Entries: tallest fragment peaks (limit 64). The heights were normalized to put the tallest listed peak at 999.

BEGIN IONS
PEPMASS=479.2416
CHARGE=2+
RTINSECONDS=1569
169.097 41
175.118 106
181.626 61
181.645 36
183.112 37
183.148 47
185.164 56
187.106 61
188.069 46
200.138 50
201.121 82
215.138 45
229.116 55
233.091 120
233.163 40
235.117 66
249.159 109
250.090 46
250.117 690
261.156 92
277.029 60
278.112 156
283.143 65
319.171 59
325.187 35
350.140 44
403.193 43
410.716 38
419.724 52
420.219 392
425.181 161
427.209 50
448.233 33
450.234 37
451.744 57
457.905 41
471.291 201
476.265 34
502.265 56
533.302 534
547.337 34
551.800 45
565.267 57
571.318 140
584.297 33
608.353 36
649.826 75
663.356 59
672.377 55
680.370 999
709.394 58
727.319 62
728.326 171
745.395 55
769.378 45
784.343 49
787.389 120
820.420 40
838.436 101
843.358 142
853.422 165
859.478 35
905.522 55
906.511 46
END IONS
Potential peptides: {"NYFLTSGR": 0.99}
Theoretical neutral mass: 956.4716 Da
Mass error: -3.1 ppm
Backbone bonds with an ion: 5 of 7
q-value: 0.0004
Protein match: DUB-associated factor 1 (DUF1, Q99247)
Identified fragments: 175.118 y1, 215.138 internal-LT, 233.163 internal-FL-CO, 250.117 a2, 261.156 internal-FL, 278.112 b2, 319.171 y3, 403.193 y4-NH3, 420.219 y4, 425.181 b3, 533.302 y5, 680.370 y6

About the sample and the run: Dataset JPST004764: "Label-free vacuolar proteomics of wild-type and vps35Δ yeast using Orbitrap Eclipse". Sample from Saccharomyces cerevisiae. Recorded for this sample: strain: BY4741; material: isolated vacuoles; genotype: vps35 deletion; time: stationary phase. The digesting enzyme was trypsin. Mass spectrometer: Orbitrap Eclipse. Fragmentation method: HCD.